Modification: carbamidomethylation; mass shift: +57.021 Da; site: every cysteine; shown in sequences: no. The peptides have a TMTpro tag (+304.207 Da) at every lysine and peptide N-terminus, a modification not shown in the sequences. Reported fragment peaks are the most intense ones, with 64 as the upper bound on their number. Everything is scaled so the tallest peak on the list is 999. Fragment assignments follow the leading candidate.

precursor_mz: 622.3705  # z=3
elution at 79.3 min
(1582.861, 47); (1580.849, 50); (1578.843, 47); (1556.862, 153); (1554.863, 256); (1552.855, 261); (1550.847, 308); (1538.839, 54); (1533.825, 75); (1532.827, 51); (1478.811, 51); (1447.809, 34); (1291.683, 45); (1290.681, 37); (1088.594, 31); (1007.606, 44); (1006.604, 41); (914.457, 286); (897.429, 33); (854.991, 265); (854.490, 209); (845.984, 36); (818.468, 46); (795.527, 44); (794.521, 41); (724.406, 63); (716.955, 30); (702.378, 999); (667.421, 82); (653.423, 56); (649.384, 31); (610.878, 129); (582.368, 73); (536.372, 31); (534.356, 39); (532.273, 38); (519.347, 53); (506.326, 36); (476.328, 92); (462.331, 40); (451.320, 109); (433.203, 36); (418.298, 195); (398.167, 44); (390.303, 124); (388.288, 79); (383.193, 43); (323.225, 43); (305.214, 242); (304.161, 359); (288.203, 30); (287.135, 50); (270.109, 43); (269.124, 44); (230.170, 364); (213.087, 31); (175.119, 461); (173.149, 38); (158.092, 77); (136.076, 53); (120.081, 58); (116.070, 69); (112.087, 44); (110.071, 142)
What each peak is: y1 +R = 175.119; y2 +E = 304.161; y3 +E = 433.203; y4 +V = 532.273; y6 +GI = 702.378; y8 +PD = 914.457; y10 +TK = 1447.809; y10++ = 724.406; b1 +I = 418.298; b2 +T = 519.347; b3++ +K = 476.328; b5++ +PD = 582.368; b6++ +G = 610.878; b7++ +I = 667.421; b8++ +V = 716.955; y1-NH3 = 158.092; y2-NH3 = 287.135; y8-NH3 = 897.429; a1 = 390.303; int PD = 213.087; int PDG = 270.109; int PDGI = 383.193; int TK = 534.356; immonium R-NH3 = 112.087; whole tag = 305.214
Interpretation: ITKPDGIVEER
Chance of being right: 99%
Molecular formula: C70[13C]14H143N17[15N]4O25
Calculated mass: 1864.0915 Da
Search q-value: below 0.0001
Protein: HCLS1-associated protein X-1 (HAX1, O00165)
Position in protein: 216-226
Residues whose order the peaks leave open: P4-D5

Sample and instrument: Organism of origin: Homo sapiens. The peptides result from digestion with trypsin. The peptide ions were fragmented by HCD; the mass spectrometer was Orbitrap Exploris 480.